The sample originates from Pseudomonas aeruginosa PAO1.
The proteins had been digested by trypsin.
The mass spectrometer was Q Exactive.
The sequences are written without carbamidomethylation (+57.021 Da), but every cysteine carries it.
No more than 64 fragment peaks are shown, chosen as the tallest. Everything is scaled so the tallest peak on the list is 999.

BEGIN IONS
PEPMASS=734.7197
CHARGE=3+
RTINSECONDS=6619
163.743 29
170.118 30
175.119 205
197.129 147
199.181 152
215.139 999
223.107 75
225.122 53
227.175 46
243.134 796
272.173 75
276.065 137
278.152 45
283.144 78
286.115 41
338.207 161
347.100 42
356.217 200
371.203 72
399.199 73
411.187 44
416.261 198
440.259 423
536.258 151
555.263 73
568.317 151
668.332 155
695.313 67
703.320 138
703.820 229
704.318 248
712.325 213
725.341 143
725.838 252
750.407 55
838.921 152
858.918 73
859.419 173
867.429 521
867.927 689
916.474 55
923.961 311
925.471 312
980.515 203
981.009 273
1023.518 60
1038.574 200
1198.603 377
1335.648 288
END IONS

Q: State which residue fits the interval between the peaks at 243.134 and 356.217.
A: Subtraction gives 113.083, which matches the residue mass of leucine or isoleucine (L/I) (113.084).

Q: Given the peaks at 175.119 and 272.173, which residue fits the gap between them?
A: The gap is 97.054, which matches proline (P), residue mass 97.053.

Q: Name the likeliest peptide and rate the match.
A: EILLGGGNIHCITQQQPAPR
Posterior probability: 0.99

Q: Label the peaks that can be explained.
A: y1 = 175.12, y2 = 272.17, y4 = 440.26, y5 = 568.32, y8 = 925.47, y9 = 1038.57, y10 = 1198.60, y11 = 1335.65, y11^2 = 668.33, y15^2 = 838.92, y16^2 = 867.43, y17^2 = 923.96, y18^2 = 980.52, b2 = 243.13, b3 = 356.22, y16-NH3^2 = 858.92, b2-H2O = 225.12, b3-H2O = 338.21, a2 = 215.14, internal-IL-CO = 199.18, internal-IL = 227.18, internal-GGGN = 286.12, y16^2 13C = 867.93, y18^2 13C = 981.01

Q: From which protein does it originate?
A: Agmatine deiminase (aguA, Q9I6J9), residues 347 to 366.

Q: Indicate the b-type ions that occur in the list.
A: b2 and b3.